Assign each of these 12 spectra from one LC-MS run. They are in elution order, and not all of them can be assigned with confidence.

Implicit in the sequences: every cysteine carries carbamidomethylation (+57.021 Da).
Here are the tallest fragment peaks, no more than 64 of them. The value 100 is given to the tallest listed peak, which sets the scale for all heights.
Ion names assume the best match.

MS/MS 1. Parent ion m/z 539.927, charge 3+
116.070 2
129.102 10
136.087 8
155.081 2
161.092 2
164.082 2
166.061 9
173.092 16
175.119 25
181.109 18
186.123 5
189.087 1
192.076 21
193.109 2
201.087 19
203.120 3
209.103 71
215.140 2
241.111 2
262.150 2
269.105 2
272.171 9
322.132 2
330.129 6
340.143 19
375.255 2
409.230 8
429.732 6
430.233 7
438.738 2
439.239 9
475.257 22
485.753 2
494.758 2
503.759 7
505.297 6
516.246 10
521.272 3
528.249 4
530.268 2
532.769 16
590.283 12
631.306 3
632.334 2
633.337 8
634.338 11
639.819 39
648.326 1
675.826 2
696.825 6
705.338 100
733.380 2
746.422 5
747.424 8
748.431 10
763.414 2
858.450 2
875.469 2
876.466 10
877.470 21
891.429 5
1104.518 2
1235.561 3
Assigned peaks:
  175.119 y1
  409.230 y3
  475.257 y8^2
  532.769 y9^2
  590.283 y10^2
  639.819 y11^2
  705.338 y12^2
  516.246 y13^3
  209.103 b2
  340.143 b3
  733.380 y6-NH3
  631.306 y11-NH3^2
  696.825 y12-NH3^2
  322.132 b3-H2O
  181.109 a2
  241.111 internal HM-CO
  269.105 internal HM
  330.129 internal VDD
  439.239 internal NARP
Candidates:
1) AHMVDDAQNARPHR, probability 99%
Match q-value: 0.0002 | Neutral mass: 1616.759 Da

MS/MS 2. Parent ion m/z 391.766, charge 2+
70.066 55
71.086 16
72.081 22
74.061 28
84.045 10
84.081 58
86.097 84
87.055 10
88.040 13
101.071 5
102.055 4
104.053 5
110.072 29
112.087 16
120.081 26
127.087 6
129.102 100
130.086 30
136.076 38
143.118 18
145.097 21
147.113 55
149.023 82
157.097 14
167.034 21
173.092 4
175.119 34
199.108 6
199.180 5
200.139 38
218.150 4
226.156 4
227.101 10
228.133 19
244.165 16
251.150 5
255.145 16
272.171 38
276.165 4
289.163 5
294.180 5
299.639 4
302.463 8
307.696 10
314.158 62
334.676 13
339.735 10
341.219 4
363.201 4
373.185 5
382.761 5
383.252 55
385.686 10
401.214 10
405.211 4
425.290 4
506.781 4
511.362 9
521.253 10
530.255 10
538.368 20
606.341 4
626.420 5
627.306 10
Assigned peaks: none
Candidates: none found
Neutral mass: 781.517 Da

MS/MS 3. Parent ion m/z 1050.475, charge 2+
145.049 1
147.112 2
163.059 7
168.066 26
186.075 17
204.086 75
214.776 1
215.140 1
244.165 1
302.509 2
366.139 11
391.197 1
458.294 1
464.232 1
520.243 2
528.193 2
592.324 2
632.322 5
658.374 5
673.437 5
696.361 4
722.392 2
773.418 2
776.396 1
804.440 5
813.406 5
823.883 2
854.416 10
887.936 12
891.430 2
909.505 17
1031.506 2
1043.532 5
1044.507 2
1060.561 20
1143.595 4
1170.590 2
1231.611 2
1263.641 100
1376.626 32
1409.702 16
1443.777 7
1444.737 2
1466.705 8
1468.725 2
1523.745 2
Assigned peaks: none
Candidates: not identified
Neutral mass: 2098.935 Da

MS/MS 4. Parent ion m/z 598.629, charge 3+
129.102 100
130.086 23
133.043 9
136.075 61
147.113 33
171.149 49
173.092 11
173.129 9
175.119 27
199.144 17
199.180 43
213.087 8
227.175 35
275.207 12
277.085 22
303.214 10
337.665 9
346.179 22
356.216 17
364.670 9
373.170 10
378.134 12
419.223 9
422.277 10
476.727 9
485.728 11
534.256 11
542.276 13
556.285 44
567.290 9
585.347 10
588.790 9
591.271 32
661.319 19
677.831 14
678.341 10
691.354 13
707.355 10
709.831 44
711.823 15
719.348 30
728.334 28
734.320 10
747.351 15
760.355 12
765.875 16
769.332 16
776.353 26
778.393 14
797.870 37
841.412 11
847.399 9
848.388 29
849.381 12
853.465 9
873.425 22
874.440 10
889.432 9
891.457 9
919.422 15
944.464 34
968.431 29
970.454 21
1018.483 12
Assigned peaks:
  175.119 y1
  707.355 y5
  778.393 y6
  891.457 y7
  661.319 y11^2
  711.823 y12^2
  747.351 y13^2
  797.870 y14^2
  847.399 y15^2
  199.144 b2
  874.440 y7-NH3
  765.875 y14-CH4SO^2
  171.149 a2
Candidates:
1) VVTATDDAELAKQM(ox)ER with an M+1 precursor, probability 90%
Neutral mass: 1792.865 Da (M+1 peak)
Probably mixed in: M(ox)ETPGVM(ox)EIDNDEKR [z=3] - b2 277.085, y2 303.214, b3 378.134, y6 776.353, y7 889.432, y8 1018.483

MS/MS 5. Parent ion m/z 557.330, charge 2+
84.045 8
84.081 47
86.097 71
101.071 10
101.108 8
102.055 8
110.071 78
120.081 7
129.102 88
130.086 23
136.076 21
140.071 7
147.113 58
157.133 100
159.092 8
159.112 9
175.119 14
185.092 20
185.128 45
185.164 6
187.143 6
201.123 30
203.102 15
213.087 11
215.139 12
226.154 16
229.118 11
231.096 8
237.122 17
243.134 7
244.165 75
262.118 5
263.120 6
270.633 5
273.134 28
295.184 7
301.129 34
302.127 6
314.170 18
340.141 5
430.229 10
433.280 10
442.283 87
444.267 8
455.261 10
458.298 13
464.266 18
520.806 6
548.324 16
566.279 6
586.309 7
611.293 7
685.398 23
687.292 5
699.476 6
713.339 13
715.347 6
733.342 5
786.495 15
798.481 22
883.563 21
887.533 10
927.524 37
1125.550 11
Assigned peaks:
  147.113 y1
  458.298 y4
  699.476 y6
  786.495 y7
  883.563 y8
  442.283 y8^2
  231.096 b2
  129.102 y1-H2O
  130.086 y1-NH3
  433.280 y8-H2O^2
  213.087 b2-H2O
  102.055 a1
  203.102 a2
  548.324 precursor-H2O^2
  84.045 immonium E-H2O
  84.081 immonium K-NH3
  86.097 immonium L/I
  101.108 immonium K
Candidates:
1) ETPSLKPTLK, probability 99%
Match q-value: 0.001 | Neutral mass: 1112.645 Da

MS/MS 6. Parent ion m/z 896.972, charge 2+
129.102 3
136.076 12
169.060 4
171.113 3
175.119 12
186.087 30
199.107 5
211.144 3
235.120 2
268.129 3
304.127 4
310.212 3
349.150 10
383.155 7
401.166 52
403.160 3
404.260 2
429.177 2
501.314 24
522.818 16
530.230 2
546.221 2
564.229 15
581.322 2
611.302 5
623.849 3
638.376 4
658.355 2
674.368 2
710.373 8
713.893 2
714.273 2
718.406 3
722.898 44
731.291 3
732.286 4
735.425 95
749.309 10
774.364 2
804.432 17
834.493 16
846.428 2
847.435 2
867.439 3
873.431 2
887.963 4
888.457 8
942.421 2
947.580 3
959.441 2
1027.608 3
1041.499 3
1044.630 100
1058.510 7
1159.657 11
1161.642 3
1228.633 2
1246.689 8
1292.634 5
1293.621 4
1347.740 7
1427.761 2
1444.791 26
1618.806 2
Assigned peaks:
  175.119 y1
  404.260 y3
  501.314 y4
  638.376 y5
  735.425 y6
  834.493 y7
  947.580 y8
  1044.630 y9
  522.818 y9^2
  1159.657 y10
  1246.689 y11
  623.849 y11^2
  1347.740 y12
  674.368 y12^2
  1444.791 y13
  722.898 y13^2
  804.432 y14^2
  186.087 b2
  349.150 b3
  749.309 b7
  959.441 b9
  1058.510 b10
  1292.634 b12
  1027.608 y9-NH3
  1427.761 y13-NH3
  713.893 y13-H2O^2
  169.060 b2-NH3
  429.177 b4-NH3
  530.230 b5-NH3
  732.286 b7-NH3
  942.421 b9-NH3
  887.963 precursor-H2O^2
  888.457 precursor-NH3^2
  171.113 internal PT-CO
  199.107 internal PT
  211.144 internal PI
  235.120 internal PH
  310.212 internal PIV
  401.166 internal PTSD
  611.302 internal PTSDPI
  136.076 immonium Y
Candidates:
1) ANYPTSDPIVPHPTKR, probability 99%
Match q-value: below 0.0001 | Neutral mass: 1791.929 Da

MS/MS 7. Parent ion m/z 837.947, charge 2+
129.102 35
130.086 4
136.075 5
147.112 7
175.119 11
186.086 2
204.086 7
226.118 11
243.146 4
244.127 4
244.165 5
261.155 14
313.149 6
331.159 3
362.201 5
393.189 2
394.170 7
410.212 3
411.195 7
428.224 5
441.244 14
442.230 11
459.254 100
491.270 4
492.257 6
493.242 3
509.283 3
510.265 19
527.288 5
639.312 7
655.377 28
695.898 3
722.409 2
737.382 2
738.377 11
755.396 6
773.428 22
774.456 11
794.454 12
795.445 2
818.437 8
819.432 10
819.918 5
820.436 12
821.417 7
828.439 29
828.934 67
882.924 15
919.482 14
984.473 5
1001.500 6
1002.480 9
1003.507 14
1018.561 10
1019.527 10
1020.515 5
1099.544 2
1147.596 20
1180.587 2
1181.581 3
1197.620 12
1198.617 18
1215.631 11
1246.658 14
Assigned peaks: none
Candidates: no reliable match
Neutral mass: 1673.879 Da
A peptide near this m/z would explain some peaks: QGNKVEVTYPVPTNK [z=2] - y1 147.112, b2 186.086, y2 261.155, y3 362.201, b4 428.224, y4 459.254, y6 655.377, y7 818.437, y8 919.482, y9 1018.561, y10 1147.596, b11 1215.631

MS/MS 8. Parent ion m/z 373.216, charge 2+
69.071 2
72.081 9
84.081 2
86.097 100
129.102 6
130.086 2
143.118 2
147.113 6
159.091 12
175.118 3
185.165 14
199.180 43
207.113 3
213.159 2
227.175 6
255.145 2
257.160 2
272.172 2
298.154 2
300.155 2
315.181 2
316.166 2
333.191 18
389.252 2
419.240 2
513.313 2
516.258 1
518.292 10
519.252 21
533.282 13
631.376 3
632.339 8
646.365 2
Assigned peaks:
  175.118 y1
  333.191 y3
  519.252 y5
  632.339 y6
  227.175 b2
  315.181 y3-H2O
  316.166 y3-NH3
  199.180 a2
  300.155 internal LDA
  86.097 immonium L/I
Candidates:
1) LLDAASR, probability 30%
2) LIMGSPK, probability 5%
3) anything else, probability 65%
More than one sequence is compatible with the scan.
Neutral mass: 744.417 Da

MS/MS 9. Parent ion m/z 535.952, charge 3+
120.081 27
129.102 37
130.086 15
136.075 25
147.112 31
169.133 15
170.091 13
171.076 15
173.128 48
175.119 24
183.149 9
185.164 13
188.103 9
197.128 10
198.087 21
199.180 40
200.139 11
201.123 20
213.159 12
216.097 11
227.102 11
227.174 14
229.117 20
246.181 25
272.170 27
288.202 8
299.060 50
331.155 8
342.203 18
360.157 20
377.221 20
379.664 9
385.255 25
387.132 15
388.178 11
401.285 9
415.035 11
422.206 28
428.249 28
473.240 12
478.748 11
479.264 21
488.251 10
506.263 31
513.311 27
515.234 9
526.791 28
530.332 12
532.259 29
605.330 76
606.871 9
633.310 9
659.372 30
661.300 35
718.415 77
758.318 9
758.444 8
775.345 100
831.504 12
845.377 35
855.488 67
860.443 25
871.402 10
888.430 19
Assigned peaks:
  147.112 y1
  246.181 y2
  377.221 y3
  506.263 y4
  605.330 y5
  718.415 y6
  831.504 y7
  532.259 b5
  661.300 b6
  331.155 b6^2
  775.345 b7
  388.178 b7^2
  888.430 b8
  129.102 y1-H2O
  130.086 y1-NH3
  488.251 y4-H2O
  515.234 b5-NH3
  758.318 b7-NH3
  379.664 b7-NH3^2
  871.402 b8-NH3
  633.310 a6
  342.203 internal LVE
  360.157 internal VEM
  473.240 internal LVEM
  120.081 immonium F
Candidates:
1) FRGGNENILVEMVK, probability 99%
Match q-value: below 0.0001 | Neutral mass: 1604.834 Da

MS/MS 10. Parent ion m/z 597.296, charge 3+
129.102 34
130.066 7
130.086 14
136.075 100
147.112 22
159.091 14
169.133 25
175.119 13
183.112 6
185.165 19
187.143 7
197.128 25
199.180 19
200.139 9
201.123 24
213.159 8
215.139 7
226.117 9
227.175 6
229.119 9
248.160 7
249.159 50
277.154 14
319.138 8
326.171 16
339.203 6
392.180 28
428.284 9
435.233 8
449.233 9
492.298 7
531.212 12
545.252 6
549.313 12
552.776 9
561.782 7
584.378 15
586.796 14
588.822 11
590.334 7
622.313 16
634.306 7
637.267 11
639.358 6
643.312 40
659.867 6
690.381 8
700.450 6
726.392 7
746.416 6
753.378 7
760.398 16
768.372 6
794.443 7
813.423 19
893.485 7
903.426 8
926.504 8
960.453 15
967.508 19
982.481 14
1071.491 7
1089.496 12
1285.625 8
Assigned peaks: none
Candidates: unknown
Neutral mass: 1788.866 Da

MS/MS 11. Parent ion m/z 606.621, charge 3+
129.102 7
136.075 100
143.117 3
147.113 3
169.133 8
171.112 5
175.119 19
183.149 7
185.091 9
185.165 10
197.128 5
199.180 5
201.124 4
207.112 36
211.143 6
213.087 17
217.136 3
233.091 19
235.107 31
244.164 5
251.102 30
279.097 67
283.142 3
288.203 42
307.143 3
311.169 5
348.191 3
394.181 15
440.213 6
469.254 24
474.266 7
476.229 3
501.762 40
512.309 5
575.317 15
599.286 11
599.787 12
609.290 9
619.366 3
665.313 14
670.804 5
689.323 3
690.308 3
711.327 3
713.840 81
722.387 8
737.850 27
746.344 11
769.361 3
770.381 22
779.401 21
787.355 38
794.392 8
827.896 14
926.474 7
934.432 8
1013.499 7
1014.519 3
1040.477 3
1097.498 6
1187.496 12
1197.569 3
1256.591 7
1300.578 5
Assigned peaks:
  175.119 y1
  469.254 y3
  501.762 y7^2
  665.313 y10^2
  713.840 y11^2
  476.229 y11^3
  770.381 y12^2
  827.896 y13^2
  279.097 b2
  1197.569 y9-NH3
  599.286 y9-NH3^2
  251.102 a2
  183.149 internal LP-CO
  185.091 internal PD-CO
  211.143 internal LP
  213.087 internal PD
  746.344 internal PDVYRD
  136.075 immonium Y
  599.787 y9-NH3^2 13C
Candidates:
1) YDLPDPDVYRDFFR, probability 99%
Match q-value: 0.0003 | Neutral mass: 1816.841 Da

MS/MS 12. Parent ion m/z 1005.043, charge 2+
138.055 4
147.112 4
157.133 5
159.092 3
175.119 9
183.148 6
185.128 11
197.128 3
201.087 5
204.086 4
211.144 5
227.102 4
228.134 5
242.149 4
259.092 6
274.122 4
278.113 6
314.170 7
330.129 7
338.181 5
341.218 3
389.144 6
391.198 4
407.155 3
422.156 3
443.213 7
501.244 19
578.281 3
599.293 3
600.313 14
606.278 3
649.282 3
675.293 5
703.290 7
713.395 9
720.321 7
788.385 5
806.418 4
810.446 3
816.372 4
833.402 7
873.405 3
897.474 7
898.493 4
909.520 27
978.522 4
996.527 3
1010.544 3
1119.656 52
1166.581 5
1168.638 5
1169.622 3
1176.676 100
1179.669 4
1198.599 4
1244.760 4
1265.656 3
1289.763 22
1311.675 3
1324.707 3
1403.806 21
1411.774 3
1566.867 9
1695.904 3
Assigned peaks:
  175.119 y1
  338.181 y2
  501.244 y3
  600.313 y4
  713.395 y5
  909.520 y7
  1119.656 y9
  1176.676 y10
  1289.763 y11
  1403.806 y12
  1566.867 y13
  1695.904 y14
  185.128 b2
  314.170 b3
  443.213 b4
  606.278 b5
  720.321 b6
  833.402 b7
  703.290 b6-NH3
  816.372 b7-NH3
  873.405 b8-NH3
  157.133 a2
  578.281 a5
  996.527 precursor-NH3^2
  183.148 internal PL-CO
  197.128 internal PV
  201.087 internal AE
  211.144 internal PL
  228.134 internal NL
  259.092 internal EE
  278.113 internal YN
  330.129 internal AEE
  389.144 internal EYN-H2O
  391.198 internal YNL
  407.155 internal EYN
  422.156 internal EEY
Candidates:
1) LAEEYNLGPLPVLVYYR, probability 99%
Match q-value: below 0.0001 | Neutral mass: 2008.071 Da

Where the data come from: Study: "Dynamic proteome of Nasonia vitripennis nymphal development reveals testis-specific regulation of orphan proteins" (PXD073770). The sample was obtained from Nasonia vitripennis. Digestion was done with trypsin. Note that the instrument was Q Exactive HF.